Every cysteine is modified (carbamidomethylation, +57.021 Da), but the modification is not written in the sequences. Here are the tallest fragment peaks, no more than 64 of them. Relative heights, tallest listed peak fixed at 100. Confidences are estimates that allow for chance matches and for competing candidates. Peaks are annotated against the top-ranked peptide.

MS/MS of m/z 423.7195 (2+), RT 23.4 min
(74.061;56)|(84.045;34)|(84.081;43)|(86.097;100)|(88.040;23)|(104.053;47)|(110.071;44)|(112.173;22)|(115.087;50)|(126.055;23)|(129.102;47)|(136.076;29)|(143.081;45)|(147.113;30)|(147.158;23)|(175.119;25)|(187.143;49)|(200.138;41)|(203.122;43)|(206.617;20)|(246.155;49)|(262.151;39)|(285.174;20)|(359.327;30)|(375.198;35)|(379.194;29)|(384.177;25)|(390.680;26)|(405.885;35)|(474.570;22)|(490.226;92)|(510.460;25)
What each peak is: 175.12 (y1); 246.16 (y2); 375.20 (y3); 490.23 (y4); 143.08 (b2); 379.19 (y7-H2O++); 115.09 (a2); 74.06 (imm. T); 84.05 (imm. E-H2O); 86.10 (imm. L/I); 88.04 (imm. D)
Candidate: AATLDEAR, near certain
Mods: none
Share of listed intensity explained: 44%
Bond coverage: 5 of 7
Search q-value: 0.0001
Protein match: Pyrimidine-nucleoside phosphorylase (BATR1942_17740, A0ABM5M2R0)
Position in protein: 286-293
Order taken from the database: T3-L4

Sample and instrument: Sample source (organism): Bacillus atrophaeus ATCC 9372. Sample conditions: strain: ATCC 9372; material: spores; extract: SDS-PAGE single band, trypsin digest. Digestion was done with trypsin. The mass spectrometer used for acquisition was Q Exactive HF.